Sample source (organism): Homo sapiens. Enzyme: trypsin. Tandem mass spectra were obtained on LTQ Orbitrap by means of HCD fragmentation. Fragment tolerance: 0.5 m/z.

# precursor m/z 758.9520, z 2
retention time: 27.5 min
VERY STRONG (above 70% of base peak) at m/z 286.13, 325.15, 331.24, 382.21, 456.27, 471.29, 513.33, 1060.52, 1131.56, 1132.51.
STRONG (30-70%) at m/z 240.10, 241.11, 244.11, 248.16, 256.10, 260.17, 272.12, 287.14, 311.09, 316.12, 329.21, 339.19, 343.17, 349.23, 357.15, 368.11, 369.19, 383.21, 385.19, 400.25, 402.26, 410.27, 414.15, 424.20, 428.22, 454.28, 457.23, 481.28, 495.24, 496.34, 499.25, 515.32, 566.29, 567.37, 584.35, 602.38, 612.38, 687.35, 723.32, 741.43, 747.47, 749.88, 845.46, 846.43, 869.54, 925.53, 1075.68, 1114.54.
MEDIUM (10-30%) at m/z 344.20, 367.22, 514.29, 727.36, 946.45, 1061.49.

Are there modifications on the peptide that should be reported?
Nope.

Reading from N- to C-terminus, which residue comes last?
K, that is, lysine.

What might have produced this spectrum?
SGPTVTKVVTVVTTK
Assignment confidence: 0.99

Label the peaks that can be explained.
y2 at 248.16 | y3 at 349.23 | y7 at 747.47 | y8 at 846.43 | y10 at 1075.68 | b4 at 343.17 | b9 at 869.54 | b4-H2O at 325.15 | b5-H2O or y8²⁺ at 424.20 | precursor-H2O²⁺ at 749.88

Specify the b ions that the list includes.
b4 and b9.

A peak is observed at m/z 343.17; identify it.
The m/z 343.17 peak is b4, meaning the first 4 residues (SGPT), charge 1+.